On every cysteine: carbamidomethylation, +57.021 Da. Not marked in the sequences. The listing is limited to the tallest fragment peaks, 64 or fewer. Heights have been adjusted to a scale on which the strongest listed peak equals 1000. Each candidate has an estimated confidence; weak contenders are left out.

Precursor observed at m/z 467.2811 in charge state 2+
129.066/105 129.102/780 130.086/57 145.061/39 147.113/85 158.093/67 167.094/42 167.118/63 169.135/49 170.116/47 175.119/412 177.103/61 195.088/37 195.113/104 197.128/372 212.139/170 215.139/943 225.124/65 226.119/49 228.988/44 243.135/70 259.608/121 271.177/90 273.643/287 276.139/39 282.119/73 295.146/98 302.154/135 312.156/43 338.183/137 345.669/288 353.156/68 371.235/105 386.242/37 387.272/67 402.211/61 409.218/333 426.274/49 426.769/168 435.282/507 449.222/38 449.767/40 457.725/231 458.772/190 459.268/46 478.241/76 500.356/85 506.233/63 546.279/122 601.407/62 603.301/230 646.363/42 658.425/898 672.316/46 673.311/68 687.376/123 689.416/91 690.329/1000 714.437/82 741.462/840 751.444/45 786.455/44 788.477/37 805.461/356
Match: KM[+15.9949]GTIVIR (very high)
Modified residues: oxidation on M2; Molecular formula: C40H76N12O11S; Monoisotopic mass: 932.5477 Da; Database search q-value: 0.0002; Residues the ladder does not order: none
Identified fragments:
y1-NH3: 158.093
y1: 175.119
b2-CH4SO: 212.139
y2-NH3: 271.177
b2: 276.139
y3: 387.272
parent-CH4SO++: 435.282
parent-NH3++: 458.772
y4: 500.356
y5: 601.407
b6: 646.363
y6: 658.425
y7-CH4SO: 741.462
y7: 805.461

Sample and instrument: The sample: organism: Metallosphaera javensis; material: whole cells; treatment: none (host monoculture). Digested with trypsin. Mass spectrometer Orbitrap Exploris 480, fragmentation HCD.